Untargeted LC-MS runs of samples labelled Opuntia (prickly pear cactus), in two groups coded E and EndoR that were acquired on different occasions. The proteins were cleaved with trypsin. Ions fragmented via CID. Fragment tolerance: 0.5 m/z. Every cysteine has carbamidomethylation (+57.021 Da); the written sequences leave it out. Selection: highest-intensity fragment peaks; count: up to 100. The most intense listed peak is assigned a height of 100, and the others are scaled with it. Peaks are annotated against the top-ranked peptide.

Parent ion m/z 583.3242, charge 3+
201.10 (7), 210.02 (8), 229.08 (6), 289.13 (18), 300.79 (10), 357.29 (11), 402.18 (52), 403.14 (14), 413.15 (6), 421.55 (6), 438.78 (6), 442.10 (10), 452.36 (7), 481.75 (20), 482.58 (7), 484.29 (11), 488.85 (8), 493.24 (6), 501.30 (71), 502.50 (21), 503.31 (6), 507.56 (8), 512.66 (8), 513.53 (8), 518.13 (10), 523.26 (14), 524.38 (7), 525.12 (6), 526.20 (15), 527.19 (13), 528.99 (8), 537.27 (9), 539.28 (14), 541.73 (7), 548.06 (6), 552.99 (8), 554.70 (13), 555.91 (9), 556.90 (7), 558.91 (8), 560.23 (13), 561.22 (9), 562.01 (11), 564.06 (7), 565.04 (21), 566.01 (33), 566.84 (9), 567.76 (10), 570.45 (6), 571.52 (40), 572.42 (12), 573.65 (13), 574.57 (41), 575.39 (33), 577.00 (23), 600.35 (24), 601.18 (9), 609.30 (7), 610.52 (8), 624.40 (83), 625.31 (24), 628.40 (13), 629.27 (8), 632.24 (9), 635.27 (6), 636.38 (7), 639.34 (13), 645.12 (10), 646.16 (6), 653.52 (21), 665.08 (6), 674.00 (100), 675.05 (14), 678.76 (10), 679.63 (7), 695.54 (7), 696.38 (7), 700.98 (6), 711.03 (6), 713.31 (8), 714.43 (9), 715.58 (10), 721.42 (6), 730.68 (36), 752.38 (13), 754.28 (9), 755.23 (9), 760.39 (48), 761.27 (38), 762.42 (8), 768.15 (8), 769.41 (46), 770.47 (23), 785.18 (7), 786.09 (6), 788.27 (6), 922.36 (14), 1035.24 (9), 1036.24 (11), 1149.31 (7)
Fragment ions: 289.13 -> y2 +NR, 402.18 -> y3 +L, 501.30 -> y4 +V, 600.35 -> y5 +V, 300.79 -> y5^2+, 713.31 -> y6 +I, 357.29 -> y6^2+, 628.40 -> y11^2+, 678.76 -> y12^2+ +T, 760.39 -> y13^2+ +Y, 507.56 -> y13^3+, 229.08 -> b2 +DI, 493.24 -> b4 +YT, 518.13 -> b9^2+, 574.57 -> b10^2+ +I, 624.40 -> b11^2+ +V, 674.00 -> b12^2+ +V, 730.68 -> b13^2+ +L, 484.29 -> y4-17, 696.38 -> y6-17, 566.01 -> b10-18^2+, 201.10 -> a2, 403.14 -> y3 M+1, 601.18 -> y5 M+1
Rank 1: DIYTGDKLEIVVLNR
How sure: 0.99
Not ruled out: none
Calculated mass: 1746.9516 Da | Precursor error: -0.5 ppm | Intensity explained: 42% | Bond coverage: 8 of 14 | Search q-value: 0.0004 | Observed mass: 1746.951 Da | Residues whose order the peaks leave open: D1-I2, G5-E9, N14-R15